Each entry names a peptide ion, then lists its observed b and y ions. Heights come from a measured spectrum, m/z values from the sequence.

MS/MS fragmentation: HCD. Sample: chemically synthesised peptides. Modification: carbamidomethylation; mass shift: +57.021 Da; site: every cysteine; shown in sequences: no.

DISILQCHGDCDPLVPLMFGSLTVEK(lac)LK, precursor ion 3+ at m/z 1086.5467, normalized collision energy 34
147.113|0.12 y1
229.118|0.20 b2
260.197|0.07 y2
316.150|0.17 b3
429.234|0.18 b4
460.313|0.36 y3
542.318|0.06 b5
589.356|0.42 y4
688.424|0.21 y5
756.316|0.05 b13^2+
767.931|0.12 y13^2+
789.472|0.38 y6
902.556|0.17 y7
989.588|0.18 y8
1024.488|0.09 b9
1046.609|0.68 y9
1193.678|0.67 y10
1324.718|0.47 y11
1414.573|0.13 b12
1437.802|0.12 y12
1511.625|0.15 b13
1534.855|1.00 y13

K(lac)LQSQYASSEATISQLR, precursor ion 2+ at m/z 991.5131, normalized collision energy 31
175.119|0.31 y1
288.203|0.08 y2
314.207|0.72 b2
416.262|0.12 y3
442.266|0.57 b3
503.294|0.57 y4
529.298|0.17 b4
616.378|0.23 y5
657.357|0.02 b5
717.425|0.21 y6
727.368|0.03 y13^2+
788.462|0.39 y7
820.420|0.09 b6
834.913|0.03 y15^2+
891.455|0.01 y16^2+
891.457|0.01 b7
904.457|0.02 b16^2+
917.505|0.32 y8
1004.537|0.26 y9
1065.521|0.07 b9
1091.569|1.00 y10
1162.606|0.97 y11
1325.670|0.59 y12
1453.728|0.22 y13
1479.733|0.03 b13
1540.760|0.64 y14
1668.819|0.10 y15

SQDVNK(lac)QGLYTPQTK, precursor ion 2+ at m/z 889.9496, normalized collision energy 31
147.113|0.05 y1
216.098|0.29 b2
248.160|0.10 y2
331.125|0.51 b3
376.219|0.02 y3
430.193|0.07 b4
473.272|1.00 y4
518.277|0.02 y9^2+
544.236|0.03 b5
574.320|0.19 y5
618.335|0.01 y10^2+
653.817|0.01 b11^2+
702.344|0.03 b12^2+
737.383|0.14 y6
744.352|0.10 b6
782.404|0.01 y13^2+
846.434|0.01 y14^2+
850.467|0.09 y7
907.488|0.35 y8
929.432|0.01 b8
1035.547|0.23 y9
1042.516|0.01 b9
1205.580|0.01 b10
1235.663|0.11 y10
1306.627|0.02 b11
1349.706|0.17 y11
1448.774|0.01 y12
1563.801|0.03 y13

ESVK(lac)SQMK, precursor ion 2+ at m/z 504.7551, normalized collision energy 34
147.113|0.93 y1
217.082|0.15 b2
278.153|0.20 y2
316.150|0.05 b3
347.184|0.05 y5^2+
366.182|0.05 b6^2+
396.718|0.08 y6^2+
406.212|0.08 y3
493.244|0.72 y4
603.298|0.11 b5
693.360|0.47 y5
731.357|1.00 b6
792.428|0.10 y6

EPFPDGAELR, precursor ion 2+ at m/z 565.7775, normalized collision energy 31
175.119|0.34 y1
227.103|0.12 b2
288.203|0.23 y2
374.171|0.05 b3
379.196|1.00 y7^2+
417.246|0.11 y3
452.730|0.16 y8^2+
488.283|0.06 y4
501.256|0.01 y9^2+
545.304|0.49 y5
660.331|0.40 y6
757.384|0.94 y7
843.352|0.01 b8
904.452|0.24 y8
1001.505|0.03 y9

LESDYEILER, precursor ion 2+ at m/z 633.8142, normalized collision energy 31
175.119|0.20 y1
243.134|0.53 b2
304.162|0.08 y2
330.166|0.04 b3
411.721|0.01 y6^2+
417.246|0.17 y3
445.193|0.04 b4
512.751|0.01 y8^2+
530.330|0.21 y4
577.272|0.01 y9^2+
608.256|0.04 b5
659.372|0.22 y5
737.299|0.02 b6
822.436|0.29 y6
850.383|0.01 b7
937.463|0.17 y7
1024.495|1.00 y8
1092.510|0.01 b9
1153.537|0.17 y9